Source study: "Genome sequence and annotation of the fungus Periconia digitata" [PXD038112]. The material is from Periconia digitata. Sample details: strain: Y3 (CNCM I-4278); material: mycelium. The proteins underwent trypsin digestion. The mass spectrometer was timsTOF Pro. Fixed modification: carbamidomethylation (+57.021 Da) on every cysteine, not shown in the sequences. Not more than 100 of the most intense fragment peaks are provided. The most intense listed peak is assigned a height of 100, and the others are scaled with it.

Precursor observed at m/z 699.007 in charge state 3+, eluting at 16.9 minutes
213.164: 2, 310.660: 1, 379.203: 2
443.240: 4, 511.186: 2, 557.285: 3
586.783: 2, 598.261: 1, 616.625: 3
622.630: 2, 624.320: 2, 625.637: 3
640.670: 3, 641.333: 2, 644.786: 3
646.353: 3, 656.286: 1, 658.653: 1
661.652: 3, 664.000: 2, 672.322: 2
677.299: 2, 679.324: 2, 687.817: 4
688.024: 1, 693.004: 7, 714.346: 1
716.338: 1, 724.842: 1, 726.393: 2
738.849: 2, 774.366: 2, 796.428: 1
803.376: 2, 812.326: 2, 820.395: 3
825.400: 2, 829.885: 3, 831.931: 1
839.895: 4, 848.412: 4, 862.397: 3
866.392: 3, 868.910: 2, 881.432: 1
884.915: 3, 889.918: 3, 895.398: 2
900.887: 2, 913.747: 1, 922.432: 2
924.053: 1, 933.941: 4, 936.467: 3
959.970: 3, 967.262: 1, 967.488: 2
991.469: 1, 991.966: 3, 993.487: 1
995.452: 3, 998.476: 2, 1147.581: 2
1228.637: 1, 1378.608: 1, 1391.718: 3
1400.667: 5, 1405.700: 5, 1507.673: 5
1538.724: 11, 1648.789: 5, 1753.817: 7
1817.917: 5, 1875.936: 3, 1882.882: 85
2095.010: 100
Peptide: IVETNDPVVHQDEKVATSN
Match probability: 25%
Close rivals: something unlisted 75%
Precursor neutral mass: 2093.999 Da
Fragment matches:
* 213.164 = b2
* 557.285 = b5
* 672.322 = b6
* 693.004 = parent-18^3
* 738.849 = b13^2
* 868.910 = y16-17^2
* 991.469 = y9
* 1405.700 = y13-18
* 1538.724 = y14
* 1753.817 = y16
* 1875.936 = b17
* 1882.882 = y17
* 2095.010 = parent